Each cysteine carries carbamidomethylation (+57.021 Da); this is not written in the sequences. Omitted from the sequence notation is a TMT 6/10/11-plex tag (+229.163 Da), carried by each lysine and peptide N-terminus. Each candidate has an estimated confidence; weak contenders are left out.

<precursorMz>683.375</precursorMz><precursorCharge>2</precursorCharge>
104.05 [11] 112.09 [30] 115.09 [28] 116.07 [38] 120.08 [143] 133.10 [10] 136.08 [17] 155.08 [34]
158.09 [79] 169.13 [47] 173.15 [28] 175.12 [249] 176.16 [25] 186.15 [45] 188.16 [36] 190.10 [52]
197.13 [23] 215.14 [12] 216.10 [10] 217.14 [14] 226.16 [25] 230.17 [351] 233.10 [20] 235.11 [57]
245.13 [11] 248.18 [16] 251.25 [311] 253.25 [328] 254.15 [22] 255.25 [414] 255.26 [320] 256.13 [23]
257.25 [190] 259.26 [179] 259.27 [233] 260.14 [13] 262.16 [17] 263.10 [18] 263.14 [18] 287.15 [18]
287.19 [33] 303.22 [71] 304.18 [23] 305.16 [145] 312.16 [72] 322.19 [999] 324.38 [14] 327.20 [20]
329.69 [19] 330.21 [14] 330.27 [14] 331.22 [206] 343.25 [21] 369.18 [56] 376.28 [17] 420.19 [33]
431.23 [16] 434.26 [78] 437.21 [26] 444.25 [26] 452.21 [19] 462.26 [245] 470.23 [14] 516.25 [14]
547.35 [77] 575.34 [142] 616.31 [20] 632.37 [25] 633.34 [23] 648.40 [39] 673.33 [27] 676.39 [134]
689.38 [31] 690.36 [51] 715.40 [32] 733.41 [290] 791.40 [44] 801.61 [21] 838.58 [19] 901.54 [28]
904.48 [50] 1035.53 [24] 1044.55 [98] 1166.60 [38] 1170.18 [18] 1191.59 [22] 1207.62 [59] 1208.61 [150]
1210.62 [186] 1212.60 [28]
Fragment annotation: 322.19 y2; 230.17 whole tag; 733.41 b5; 175.12 y1; 462.26 b2; 331.22 b1; 305.16 y2-NH3; 120.08 immonium F; 575.34 b3; 676.39 b4; 1044.55 b8; 158.09 y1-NH3; 434.26 a2; 547.35 a3; 312.16 PVD internal; 303.22 a1; 235.11 DF-CO internal; 369.18 GPVD internal; 690.36 y6; 904.48 y8; 169.13 PV-CO internal; 791.40 y7; 648.40 a4; 155.08 GP internal; 420.19 y3-NH3; 715.40 b5-H2O; 112.09 immonium R-NH3; 673.33 y6-NH3; 437.21 y3; 444.25 b2-H2O; 1035.53 y9; 197.13 PV internal; 256.13 TGP internal; 633.34 y5; 304.18 y2-H2O; 254.15 GPV internal; 616.31 y5-NH3; 263.10 DF internal; 217.14 ML-CO internal; 215.14 LT internal; 245.13 ML internal; 104.05 immonium M
Peptide: TMLTGPVDFR
Estimated probability: 99%
Intensity explained: 56%
Cleavages seen: 8 of 9
Measured neutral mass: 1364.735 Da

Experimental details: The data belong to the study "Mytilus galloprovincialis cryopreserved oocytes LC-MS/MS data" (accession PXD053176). The biological source of the sample is Mytilus galloprovincialis. Sample details: material: oocytes; multiplexed conditions: seawater control, DMSO 1.5 M, ethylene glycol 1.5 M, each cryoprotectant with flash freezing or monitored slow freezing; fraction: 6. The proteins were cleaved with trypsin. Acquisition instrument: LTQ Orbitrap Elite.